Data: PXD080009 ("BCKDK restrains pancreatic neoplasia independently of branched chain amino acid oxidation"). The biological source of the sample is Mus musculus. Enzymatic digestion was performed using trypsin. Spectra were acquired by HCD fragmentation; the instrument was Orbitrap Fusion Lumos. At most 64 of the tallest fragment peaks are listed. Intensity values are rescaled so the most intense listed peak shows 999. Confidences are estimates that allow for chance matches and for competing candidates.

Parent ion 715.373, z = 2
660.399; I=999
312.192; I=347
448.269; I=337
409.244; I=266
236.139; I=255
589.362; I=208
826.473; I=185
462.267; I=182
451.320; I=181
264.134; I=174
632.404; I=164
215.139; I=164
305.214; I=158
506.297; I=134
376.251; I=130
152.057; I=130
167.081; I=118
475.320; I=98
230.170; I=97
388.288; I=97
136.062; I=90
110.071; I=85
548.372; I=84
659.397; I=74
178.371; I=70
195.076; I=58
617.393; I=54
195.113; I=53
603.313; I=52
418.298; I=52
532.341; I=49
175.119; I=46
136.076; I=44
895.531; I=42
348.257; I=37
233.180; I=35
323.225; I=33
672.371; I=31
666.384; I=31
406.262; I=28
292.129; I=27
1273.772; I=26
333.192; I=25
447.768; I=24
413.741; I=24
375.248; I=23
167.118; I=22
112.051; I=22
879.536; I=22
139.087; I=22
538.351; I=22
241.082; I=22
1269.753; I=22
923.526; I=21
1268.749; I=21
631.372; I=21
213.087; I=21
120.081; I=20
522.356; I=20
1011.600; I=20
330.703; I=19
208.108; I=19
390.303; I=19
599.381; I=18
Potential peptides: {"[TMTpro]-AVGGAPS[Phospho]PPPPV": "secure"}
Molecular formula: C56[13C]7H102N13[15N]2O20P | Calculated monoisotopic mass: 1428.7339 Da | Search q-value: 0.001 | Protein: TBC1 domain family member 10B (Tbc1d10b, Q8BHL3) | Position in protein: 658-669 | Neutral mass: 1428.731 Da | Stretches of unproven order: P6-S7, P11-V12
Peak annotations: 215.139 = y2, 312.192 = y3, 409.244 = y4, 506.297 = y5, 376.251 = b1, 475.320 = b2, 532.341 = b3, 589.362 = b4, 660.399 = b5, 672.371 = y7-H3PO4, 826.473 = b7-H3PO4, 923.526 = b8-H3PO4, 348.257 = a1, 632.404 = a5, 666.384 = precursor-H3PO4++, 167.118 = internal PP-CO, 195.113 = internal PP, 305.214 = cleaved tag